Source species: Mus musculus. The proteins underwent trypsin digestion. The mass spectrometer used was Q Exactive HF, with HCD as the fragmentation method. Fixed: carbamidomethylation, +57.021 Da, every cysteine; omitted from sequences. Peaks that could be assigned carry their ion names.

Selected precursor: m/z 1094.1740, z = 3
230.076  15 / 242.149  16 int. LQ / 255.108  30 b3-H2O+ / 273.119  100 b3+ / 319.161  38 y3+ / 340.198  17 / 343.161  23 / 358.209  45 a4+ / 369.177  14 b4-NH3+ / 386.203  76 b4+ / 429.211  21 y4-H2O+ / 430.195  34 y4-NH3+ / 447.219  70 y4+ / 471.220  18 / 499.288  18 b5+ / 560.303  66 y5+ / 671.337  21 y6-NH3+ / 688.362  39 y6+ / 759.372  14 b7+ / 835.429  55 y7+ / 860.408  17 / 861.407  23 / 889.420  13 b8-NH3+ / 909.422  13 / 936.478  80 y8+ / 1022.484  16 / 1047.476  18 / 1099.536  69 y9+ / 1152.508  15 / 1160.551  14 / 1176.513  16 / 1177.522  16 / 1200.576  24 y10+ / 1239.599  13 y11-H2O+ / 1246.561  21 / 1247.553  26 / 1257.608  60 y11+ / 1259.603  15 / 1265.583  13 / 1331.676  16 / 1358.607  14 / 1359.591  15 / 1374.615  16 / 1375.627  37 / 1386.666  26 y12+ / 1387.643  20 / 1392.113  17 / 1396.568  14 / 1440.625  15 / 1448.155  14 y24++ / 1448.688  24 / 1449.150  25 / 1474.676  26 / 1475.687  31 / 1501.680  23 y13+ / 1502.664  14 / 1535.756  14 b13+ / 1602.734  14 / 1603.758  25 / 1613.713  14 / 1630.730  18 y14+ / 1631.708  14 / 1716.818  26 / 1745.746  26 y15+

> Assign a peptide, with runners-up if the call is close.
NTGIIEMFMEKLQDEDEGTYTFQIQDGK
Assignment confidence: 99%
Next best: none close
Probably co-isolated: NDLQLQVQAEADGLADAEER/2 at m/z 1093.03, with b2+ 230.08, b3+ 343.16, b4+ 471.22, y8+ 860.41, y12+ 1246.56, y13+ 1374.62